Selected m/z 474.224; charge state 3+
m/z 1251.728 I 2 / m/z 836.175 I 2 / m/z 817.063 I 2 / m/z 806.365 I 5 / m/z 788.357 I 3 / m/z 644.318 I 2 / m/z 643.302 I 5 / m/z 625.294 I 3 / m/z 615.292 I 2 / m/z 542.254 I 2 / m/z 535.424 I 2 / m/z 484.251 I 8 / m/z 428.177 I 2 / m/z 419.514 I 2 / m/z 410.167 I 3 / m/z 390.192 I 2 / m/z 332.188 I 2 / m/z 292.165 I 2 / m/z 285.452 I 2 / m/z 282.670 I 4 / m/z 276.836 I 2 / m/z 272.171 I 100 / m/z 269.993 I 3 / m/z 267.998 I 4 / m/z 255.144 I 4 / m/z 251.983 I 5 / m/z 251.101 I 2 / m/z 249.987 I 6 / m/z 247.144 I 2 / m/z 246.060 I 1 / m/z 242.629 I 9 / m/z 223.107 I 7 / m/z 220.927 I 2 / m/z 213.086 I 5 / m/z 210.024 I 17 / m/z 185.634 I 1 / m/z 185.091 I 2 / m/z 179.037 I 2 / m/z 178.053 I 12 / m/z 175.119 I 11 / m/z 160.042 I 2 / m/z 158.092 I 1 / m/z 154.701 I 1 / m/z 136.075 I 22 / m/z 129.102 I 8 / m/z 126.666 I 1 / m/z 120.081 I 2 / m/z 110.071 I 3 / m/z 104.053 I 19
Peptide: SYKYTYMPDPR [high]
Modifications: none
Elemental formula: C65H93N15O19S
Theoretical neutral mass: 1419.6493 Da
Measured neutral mass: 1419.650 Da
What each peak is:
- immonium M, 104.053
- immonium Y, 136.075
- y1-NH3+, 158.092
- y1+, 175.119
- internal PD-CO, 185.091
- internal PD, 213.086
- a2+, 223.107
- y4++, 242.629
- b2+, 251.101
- y2-NH3+, 255.144
- y2+, 272.171
- internal YK, 292.165
- internal YTY-H2O, 410.167
- internal YTY, 428.177
- y4+, 484.251
- b4+, 542.254
- y5+, 615.292
- b5-H2O+, 625.294
- b5+, 643.302
- b6-H2O+, 788.357
- b6+, 806.365

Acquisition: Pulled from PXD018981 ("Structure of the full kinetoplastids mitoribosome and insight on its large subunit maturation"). Organisms in this study: Leishmania tarentolae and Trypanosoma cruzi cruzi. The digest was prepared with trypsin. The instrument used was Q Exactive.